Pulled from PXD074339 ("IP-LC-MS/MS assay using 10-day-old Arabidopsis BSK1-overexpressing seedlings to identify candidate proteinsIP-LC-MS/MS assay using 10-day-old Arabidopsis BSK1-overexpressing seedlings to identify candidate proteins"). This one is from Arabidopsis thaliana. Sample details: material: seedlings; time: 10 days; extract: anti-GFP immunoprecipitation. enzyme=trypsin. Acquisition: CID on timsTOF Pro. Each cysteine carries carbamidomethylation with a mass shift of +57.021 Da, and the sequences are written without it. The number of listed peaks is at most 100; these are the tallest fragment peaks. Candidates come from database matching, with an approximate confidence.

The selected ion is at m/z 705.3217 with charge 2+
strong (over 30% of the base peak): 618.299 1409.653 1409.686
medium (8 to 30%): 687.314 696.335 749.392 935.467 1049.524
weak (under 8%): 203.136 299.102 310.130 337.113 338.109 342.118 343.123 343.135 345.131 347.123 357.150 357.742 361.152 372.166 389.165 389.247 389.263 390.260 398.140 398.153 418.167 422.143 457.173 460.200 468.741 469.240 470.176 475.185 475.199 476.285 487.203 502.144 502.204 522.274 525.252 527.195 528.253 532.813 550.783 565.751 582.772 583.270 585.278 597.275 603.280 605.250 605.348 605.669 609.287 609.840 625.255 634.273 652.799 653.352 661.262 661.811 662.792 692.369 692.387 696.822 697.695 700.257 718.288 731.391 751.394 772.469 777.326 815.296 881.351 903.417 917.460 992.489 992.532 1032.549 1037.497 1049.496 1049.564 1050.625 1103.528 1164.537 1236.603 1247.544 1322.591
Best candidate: SSADGGWGSESGGKK (secure, 99%)
Formula: C57H88N18O24
Share of listed intensity explained: 29%
Backbone bonds with an ion: 10 of 14
Order taken from the database: S9-E10, G12-K15
What each peak is: [(618.299, "y(13) 2+"), (749.392, "y(8)"), (935.467, "y(9)"), (661.811, "y(14) 2+"), (476.285, "y(5)"), (696.822, "prec-NH3 2+"), (992.489, "y(10)"), (1049.496, "y(11)"), (652.799, "y(14)-H2O 2+"), (457.173, "b(6)-H2O"), (661.262, "b(7)"), (609.287, "y(13)-H2O 2+"), (343.123, "b(4)-H2O"), (389.247, "y(4)"), (718.288, "b(8)"), (1164.537, "y(12)"), (1322.591, "y(14)"), (582.772, "y(12) 2+"), (700.257, "b(8)-H2O"), (917.460, "y(9)-H2O"), (418.167, "b(5)"), (525.252, "y(11) 2+"), (475.185, "b(6)"), (692.369, "y(7)")]